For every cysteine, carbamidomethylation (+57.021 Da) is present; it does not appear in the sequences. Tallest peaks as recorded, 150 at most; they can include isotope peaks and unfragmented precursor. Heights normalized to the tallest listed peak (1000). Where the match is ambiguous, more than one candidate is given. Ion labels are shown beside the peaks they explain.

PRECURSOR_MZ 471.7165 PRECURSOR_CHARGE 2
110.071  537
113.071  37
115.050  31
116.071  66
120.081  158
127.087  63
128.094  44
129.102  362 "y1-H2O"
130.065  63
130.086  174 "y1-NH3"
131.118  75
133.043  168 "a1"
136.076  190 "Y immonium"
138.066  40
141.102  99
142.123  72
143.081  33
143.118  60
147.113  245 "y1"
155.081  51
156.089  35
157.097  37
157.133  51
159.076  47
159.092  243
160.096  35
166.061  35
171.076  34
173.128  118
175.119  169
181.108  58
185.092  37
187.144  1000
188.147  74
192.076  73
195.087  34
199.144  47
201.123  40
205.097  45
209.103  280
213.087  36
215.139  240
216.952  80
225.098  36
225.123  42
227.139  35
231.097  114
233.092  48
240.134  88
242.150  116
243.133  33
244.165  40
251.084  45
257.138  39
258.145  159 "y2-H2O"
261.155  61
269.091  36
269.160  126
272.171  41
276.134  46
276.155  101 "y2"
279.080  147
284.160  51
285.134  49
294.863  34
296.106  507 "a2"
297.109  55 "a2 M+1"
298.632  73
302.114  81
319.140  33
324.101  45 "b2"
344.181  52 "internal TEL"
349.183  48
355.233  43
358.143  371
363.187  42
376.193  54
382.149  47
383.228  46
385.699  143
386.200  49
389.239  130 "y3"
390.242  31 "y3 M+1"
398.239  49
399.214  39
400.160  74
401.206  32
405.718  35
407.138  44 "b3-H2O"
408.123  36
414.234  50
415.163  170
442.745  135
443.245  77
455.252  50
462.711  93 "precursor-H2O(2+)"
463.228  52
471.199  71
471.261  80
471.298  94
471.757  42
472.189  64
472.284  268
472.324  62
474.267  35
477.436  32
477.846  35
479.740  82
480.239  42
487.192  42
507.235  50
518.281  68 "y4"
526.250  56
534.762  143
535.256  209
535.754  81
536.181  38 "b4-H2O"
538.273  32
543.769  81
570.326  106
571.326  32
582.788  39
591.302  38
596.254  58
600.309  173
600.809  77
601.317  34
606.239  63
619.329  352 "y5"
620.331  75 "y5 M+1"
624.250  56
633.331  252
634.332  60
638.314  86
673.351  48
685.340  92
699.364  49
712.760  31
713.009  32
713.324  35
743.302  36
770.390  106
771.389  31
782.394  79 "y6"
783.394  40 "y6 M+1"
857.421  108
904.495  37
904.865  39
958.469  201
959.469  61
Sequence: CYTELEK
Confidence: 99%
Mods: only the fixed ones | Formula: C40H63N9O15S | Share of listed intensity explained: 22% | Bond coverage: 6 of 6 | Protein: Molecular co-chaperone STI1 (A0A0F7SZ19) | Residues: 507-513 | Organism: Phaffia rhodozyma | Measured neutral mass: 941.418 Da | Order not shown by the fragments: none
Likely interfering peptide: TIIQTSHGINSSR (3+), giving 175.119 (y1) | 215.139 (b2) | 349.183 (y3) | 463.228 (y4) | 633.331 (y6) | 770.390 (y7) | 857.421 (y8) | 958.469 (y9)

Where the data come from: Sample organism: Phaffia rhodozyma. Recorded for this sample: strain: CBS 6938; material: cells; time: 12 h culture; extract: K-ε-GG ubiquitin remnant peptide enrichment. Proteins were digested with trypsin. Instrument: Q Exactive HF-X; fragmentation: HCD.